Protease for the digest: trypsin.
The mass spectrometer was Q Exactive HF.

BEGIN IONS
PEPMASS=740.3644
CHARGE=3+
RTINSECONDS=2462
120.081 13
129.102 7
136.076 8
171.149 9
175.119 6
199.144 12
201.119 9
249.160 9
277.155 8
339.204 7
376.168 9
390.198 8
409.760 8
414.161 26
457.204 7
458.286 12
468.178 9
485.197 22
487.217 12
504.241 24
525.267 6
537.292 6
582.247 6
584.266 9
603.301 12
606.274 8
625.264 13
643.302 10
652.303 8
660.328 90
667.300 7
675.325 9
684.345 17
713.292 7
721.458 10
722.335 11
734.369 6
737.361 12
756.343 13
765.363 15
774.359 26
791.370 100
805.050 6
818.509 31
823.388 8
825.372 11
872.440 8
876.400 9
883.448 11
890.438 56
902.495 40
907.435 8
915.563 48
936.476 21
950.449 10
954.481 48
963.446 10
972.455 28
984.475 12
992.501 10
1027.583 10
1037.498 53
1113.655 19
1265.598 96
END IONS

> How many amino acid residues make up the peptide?
The peptide has 21 residues.

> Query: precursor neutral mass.
The neutral mass is 2218.071 Da, from (m/z − 1.00728) × 3.

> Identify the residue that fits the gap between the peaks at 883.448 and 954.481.
A gap of 71.033 fits alanine (A), residue mass 71.037.

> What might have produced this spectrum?
VVISAPSNDAPMFVMGVNNEK, probability 0.99

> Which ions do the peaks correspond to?
390.198 y3; 504.241 y4; 603.301 y5; 660.328 y6; 791.370 y7; 890.438 y8; 1037.498 y9; 1265.598 y11; 199.144 b2; 883.448 b9; 954.481 b10; 129.102 y1-H2O; 487.217 y4-NH3; 643.302 y6-NH3; 936.476 b10-H2O; 171.149 a2; 734.369 prec-H2O+++; 376.168 PMF internal; 414.161 PSND internal; 457.204 VNNE internal; 485.197 PSNDA internal; 582.247 PSNDAP internal; 606.274 PMFVM internal; 120.081 imm F

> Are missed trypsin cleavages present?
There are none.

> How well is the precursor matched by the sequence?
Calculation gives m/z 740.3660, hence an error of -2.2 ppm.